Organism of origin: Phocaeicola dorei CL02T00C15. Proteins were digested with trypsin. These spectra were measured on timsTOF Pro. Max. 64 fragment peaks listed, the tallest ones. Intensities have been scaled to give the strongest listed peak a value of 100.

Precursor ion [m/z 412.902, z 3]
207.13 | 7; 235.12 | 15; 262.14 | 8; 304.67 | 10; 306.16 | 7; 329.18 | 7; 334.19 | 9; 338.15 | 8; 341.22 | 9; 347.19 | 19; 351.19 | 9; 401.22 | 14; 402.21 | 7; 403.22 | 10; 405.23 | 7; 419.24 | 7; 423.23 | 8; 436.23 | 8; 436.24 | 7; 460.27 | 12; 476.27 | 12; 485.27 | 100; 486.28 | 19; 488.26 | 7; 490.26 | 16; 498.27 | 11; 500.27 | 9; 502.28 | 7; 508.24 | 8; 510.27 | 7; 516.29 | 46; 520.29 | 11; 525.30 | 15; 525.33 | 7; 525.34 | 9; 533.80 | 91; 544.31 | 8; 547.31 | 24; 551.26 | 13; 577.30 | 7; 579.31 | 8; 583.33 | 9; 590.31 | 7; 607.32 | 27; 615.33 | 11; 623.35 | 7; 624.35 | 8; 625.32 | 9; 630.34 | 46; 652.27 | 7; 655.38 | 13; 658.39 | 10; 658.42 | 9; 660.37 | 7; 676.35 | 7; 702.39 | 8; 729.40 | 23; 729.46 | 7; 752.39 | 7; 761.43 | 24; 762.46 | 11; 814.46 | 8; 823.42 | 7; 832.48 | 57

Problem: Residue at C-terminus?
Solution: The residue is lysine (K).

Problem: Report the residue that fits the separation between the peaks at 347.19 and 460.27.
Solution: The gap equals 113.08 and corresponds to leucine or isoleucine (L/I), which has a residue mass of 113.08.

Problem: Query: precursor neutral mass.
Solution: 1235.684 Da, i.e. (m/z − 1.00728) × 3.

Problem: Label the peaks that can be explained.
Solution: 347.19 (y3) | 460.27 (y4) | 547.31 (y5) | 761.43 (y7) | 832.48 (y8) | 485.27 (y9^2) | 533.80 (y10^2) | 583.33 (y11^2) | 405.23 (b4) | 476.27 (b5) | 577.30 (b6) | 329.18 (y3-H2O) | 814.46 (y8-H2O) | 334.19 (int. VPH) | 423.23 (int. HATL) | 607.32 (int. PHATLS)

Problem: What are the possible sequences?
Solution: AVPHATLSIEAK, probability 99%

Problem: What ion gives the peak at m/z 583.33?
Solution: mz=583.33; ion=y11^2; description=the last 11 residues (VPHATLSIEAK), charge 2+

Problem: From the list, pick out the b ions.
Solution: b4, b5 and b6.

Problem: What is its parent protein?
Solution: Molecular chaperone DnaK (CE91St7_34900, A0A076IQC3), residues 110 to 121; it is shared, with other genes numbering 1.